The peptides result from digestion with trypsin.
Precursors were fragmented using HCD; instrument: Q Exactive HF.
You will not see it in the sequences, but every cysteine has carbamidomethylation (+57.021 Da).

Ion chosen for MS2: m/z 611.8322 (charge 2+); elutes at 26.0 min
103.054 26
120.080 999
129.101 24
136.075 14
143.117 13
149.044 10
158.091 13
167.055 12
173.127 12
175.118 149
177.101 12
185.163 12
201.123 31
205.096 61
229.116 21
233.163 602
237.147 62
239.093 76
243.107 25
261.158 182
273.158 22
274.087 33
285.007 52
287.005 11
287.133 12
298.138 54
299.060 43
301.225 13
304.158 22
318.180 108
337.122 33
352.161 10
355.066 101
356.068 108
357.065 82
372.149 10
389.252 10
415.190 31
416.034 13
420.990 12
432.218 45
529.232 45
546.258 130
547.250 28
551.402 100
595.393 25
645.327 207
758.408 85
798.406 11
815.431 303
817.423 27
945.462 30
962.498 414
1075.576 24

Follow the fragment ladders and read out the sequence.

With m/z 611.8322 and charge 2+, the precursor has a neutral mass of 1221.650 Da.

y series, C-terminal residue first, counted from water plus a proton (19.018):
y1 175.118: +156.100 = R
y2 304.158: +129.040 = E
y3 432.218: +128.060 = Q
y4 546.258: +114.040 = N
y5 645.327: +99.069 = V
y6 758.408: +113.081 = L/I
y7 815.431: +57.023 = G
y8 962.498: +147.067 = F
y9 1075.576: +113.078 = L/I
MH+ - last y ion: 147.08 = F

This spectrum was matched to FLFGLVNQER, which has a computed mass of 1221.651 Da. The steps do not tell L from I, so the letters chosen there are not shown by the ladders.

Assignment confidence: 99%
Marked peaks: 120.08 -> imm. F | 158.09 -> y1-NH3 | 175.12 -> y1 | 177.10 -> int(FG-CO) | 205.10 -> int(FG) | 233.16 -> a2 | 243.11 -> int(NQ) | 261.16 -> b2 | 287.13 -> y2-NH3 | 304.16 -> y2 | 318.18 -> int(LFG) | 372.15 -> int(NQE) | 415.19 -> y3-NH3 | 432.22 -> y3 | 529.23 -> y4-NH3 | 546.26 -> y4 | 645.33 -> y5 | 758.41 -> y6 | 798.41 -> y7-NH3 | 815.43 -> y7 | 962.50 -> y8 | 1075.58 -> y9